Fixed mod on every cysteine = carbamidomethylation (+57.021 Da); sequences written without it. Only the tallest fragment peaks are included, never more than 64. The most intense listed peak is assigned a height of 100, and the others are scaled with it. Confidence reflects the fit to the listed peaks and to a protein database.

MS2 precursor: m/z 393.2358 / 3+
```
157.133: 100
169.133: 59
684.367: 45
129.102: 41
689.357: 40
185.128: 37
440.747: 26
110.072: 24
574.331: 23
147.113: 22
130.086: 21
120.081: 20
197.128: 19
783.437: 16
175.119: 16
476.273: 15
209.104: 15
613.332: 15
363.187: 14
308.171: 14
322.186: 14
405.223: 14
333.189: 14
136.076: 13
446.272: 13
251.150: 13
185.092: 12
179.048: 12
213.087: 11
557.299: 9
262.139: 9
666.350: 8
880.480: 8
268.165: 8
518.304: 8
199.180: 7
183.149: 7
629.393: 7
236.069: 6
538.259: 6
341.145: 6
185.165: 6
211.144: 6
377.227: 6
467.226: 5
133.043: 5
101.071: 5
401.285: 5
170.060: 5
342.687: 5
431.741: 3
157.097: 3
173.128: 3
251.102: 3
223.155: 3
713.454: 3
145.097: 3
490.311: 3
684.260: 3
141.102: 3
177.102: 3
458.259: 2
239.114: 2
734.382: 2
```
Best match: AILPVAHLTDK
Probability: 99%
PTMs: none
Formula: C54H92N14O15
Monoisotopic mass: 1176.6867 Da
Mass error: -0.9 ppm
Backbone bonds with an ion: 9 of 10
Species: Neurospora crassa
Precursor neutral mass: 1176.686 Da
Order taken from the database: A1-I2
Ions assigned:
* 110.072 = H immonium
* 129.102 = y1-H2O
* 130.086 = y1-NH3
* 147.113 = y1
* 157.133 = a2
* 169.133 = int(PV-CO)
* 183.149 = int(LP-CO)
* 185.128 = b2
* 197.128 = int(PV)
* 209.104 = int(AH)
* 211.144 = int(LP)
* 223.155 = int(HL-CO)
* 251.150 = int(HL)
* 262.139 = y2
* 268.165 = int(PVA)
* 308.171 = int(VAH)
* 322.186 = int(AHL)
* 342.687 = y6++
* 363.187 = y3
* 405.223 = int(PVAH)
* 431.741 = y8-H2O++
* 440.747 = y8++
* 458.259 = y4-H2O
* 467.226 = int(HLTD)
* 476.273 = y4
* 518.304 = int(PVAHL)
* 613.332 = y5
* 666.350 = y6-H2O
* 684.367 = y6
* 783.437 = y7
* 880.480 = y8

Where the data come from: Sample species: Neurospora crassa. Recorded for this sample: strain: FGSC 2489; genotype: wild type; medium: Vogel's salts, pre-grown on 2% sucrose; treatment: glucomannodextrins; dose: 2 mM; time: 2 minute. Enzyme used for proteolysis: trypsin. Measured on Q Exactive.